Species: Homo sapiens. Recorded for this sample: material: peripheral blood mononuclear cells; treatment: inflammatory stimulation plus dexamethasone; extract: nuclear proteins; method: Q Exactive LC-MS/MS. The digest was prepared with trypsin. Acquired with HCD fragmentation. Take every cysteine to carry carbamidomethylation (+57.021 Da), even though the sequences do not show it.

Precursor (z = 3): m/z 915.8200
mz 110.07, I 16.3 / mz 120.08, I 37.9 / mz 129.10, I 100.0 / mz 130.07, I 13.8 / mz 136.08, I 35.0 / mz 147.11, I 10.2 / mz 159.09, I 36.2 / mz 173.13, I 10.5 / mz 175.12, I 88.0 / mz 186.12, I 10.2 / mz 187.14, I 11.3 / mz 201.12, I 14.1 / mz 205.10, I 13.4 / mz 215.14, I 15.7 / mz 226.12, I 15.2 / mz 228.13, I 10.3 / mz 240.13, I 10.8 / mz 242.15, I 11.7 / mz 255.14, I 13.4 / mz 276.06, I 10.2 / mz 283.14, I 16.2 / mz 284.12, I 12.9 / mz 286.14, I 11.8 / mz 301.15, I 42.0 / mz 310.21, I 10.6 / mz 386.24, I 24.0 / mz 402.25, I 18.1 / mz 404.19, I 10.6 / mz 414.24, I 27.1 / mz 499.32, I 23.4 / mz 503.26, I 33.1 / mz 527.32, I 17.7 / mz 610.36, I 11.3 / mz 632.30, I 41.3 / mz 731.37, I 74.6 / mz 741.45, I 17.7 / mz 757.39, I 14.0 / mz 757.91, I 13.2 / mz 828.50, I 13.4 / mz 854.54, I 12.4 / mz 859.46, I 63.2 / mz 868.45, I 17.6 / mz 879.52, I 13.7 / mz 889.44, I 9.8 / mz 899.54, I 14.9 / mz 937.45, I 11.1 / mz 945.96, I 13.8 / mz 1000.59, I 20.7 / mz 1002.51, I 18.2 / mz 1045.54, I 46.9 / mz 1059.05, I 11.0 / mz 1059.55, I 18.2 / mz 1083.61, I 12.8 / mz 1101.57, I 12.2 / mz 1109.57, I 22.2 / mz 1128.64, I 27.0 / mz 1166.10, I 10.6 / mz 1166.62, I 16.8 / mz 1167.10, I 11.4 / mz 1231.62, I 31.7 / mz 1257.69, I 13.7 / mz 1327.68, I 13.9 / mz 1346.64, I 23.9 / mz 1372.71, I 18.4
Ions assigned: y1 +R at 175.12, y3 +ND at 404.19, y4 +V at 503.26, y5 +E at 632.30, y6 +V at 731.37, y7 +K at 859.46, y8 +W at 1045.54, y9 +W at 1231.62, y10 +D at 1346.64, y15^2 at 945.96, y16^2 +L at 1002.51, y17^2 +L at 1059.05, y18^2 +T at 1109.57, b2 +KG at 186.12, b3 +D at 301.15, b4 +I at 414.24, b5 +L at 527.32, b7 +TL at 741.45, b8 +L at 854.54, y15-NH3^2 at 937.45, b3-H2O at 283.14, b3-NH3 at 284.12, b6-H2O at 610.36, a4 at 386.24, a5 at 499.32, precursor^2 at 1372.71, internal LT-CO at 187.14, internal LT at 215.14, internal LN at 228.13, internal GDI at 286.14, imm. W at 159.09, y17^2 M+1 at 1059.55
Leading candidate: KGDILTLLNSTNKDWWKVEVNDR with an M+1 precursor
Match confidence: 90%
Mods: none; Molecular formula: C122H194N34O38; Share of listed intensity explained: 59%; Protein: Spectrin alpha chain, non-erythrocytic 1 (SPTAN1, Q13813); Position in protein: 990-1012; Protein's organism: Homo sapiens; Neutral mass: 2744.438 Da (M+1 peak)